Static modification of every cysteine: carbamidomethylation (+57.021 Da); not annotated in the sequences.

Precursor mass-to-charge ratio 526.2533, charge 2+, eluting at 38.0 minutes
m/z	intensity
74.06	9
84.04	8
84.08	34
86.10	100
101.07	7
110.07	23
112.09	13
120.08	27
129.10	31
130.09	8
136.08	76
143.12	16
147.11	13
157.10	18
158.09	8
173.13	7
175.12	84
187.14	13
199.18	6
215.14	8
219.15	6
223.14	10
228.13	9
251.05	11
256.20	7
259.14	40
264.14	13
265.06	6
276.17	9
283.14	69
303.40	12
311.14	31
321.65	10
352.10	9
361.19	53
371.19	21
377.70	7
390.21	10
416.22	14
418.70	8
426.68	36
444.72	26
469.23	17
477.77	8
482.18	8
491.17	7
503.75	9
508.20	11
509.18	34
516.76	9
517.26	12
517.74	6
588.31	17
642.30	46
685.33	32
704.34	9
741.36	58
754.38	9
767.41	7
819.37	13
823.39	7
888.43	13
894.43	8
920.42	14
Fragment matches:
| m/z | ion |
|---|---|
| 175.12 | y1 +R |
| 276.17 | y2 +T |
| 390.21 | y3 +N |
| 264.14 | y4²⁺ +H |
| 642.30 | y5 +D |
| 321.65 | y5²⁺ |
| 741.36 | y6 +V |
| 371.19 | y6²⁺ |
| 888.43 | y7 +F |
| 444.72 | y7²⁺ |
| 311.14 | b2 +YF |
| 158.09 | y1-NH3 |
| 259.14 | y2-NH3 |
| 283.14 | a2 |
| 517.74 | prec-NH3²⁺ |
| 74.06 | Imm-T |
| 110.07 | Imm-H |
| 112.09 | Imm-R-NH3 |
| 120.08 | Imm-F |
| 136.08 | Imm-Y |
Sequence: YFVDHNTR
Confidence in the match: 99%
PTMs: none
Calculated monoisotopic mass: 1050.4883 Da
Share of listed intensity explained: 46%
Bonds covered: 7 of 7
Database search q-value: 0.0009
Order not shown by the fragments: none

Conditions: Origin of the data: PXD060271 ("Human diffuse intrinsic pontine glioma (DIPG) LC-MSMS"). Organism: Homo sapiens. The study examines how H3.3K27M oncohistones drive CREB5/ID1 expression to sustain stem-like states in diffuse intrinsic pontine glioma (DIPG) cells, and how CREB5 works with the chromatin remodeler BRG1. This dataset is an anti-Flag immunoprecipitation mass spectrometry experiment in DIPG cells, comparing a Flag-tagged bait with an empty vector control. Cleavage enzyme: trypsin. The instrument was Q Exactive HF, and the fragmentation method was HCD.